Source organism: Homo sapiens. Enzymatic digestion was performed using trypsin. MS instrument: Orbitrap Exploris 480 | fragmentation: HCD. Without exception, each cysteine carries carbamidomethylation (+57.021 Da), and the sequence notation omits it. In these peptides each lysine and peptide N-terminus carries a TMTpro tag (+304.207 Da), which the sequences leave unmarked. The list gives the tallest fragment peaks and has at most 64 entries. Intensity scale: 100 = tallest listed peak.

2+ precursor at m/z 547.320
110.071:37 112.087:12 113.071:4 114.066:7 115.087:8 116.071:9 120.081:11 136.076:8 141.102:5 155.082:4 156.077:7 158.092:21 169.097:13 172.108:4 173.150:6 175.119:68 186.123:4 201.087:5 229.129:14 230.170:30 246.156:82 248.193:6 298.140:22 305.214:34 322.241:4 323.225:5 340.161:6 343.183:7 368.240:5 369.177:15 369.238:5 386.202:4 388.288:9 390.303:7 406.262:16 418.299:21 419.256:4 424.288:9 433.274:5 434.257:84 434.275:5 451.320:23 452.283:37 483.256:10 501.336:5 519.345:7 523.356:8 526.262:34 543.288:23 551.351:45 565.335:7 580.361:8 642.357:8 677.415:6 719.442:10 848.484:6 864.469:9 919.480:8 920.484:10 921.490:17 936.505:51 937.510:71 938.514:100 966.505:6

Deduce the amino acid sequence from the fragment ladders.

Precursor neutral mass is 1092.625 Da (m/z 547.320, charge state 2+).

The y ions, taken from the C-terminus, build up from water plus a proton (19.018):
y1 175.119: +156.101 = R
y2 246.156: +71.037 = A
y(n) 543.288: +297.132 = a stretch of undetermined residues
y(n) 642.357: +99.069 = V
Final y -> MH+: 451.28 = F with the terminal +304.21

b ladder (N-terminus first), start = proton (1.007):
b1 452.283: +451.276 = F with the terminal +304.21
b2 551.351: +99.068 = V
b4 719.442: +168.091 = possibly A + P
b5 848.484: +129.042 = E
Gap from the last b ion to MH+ - H2O: 227.14 = possibly A + R, or L/I + N, or Q + V

These steps get as far as FV[168.091]EAR, leaving the gaps open.

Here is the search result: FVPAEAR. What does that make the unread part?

Gap 168.091 -> PA (168.090)
Total: 1092.625 Da calculated, 1092.625 Da from the precursor.

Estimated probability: 0.95
What each peak is:
ion	m/z
imm. R-NH3	112.087
imm. F	120.081
y1-NH3	158.092
y1	175.119
y2-NH3	229.129
y2	246.156
int PAE	298.140
intact tag	305.214
int PAEA	369.177
a1	424.288
b1	452.283
a2	523.356
y5-NH3	526.262
y5	543.288
b2	551.351
y6	642.357
b4	719.442
b5	848.484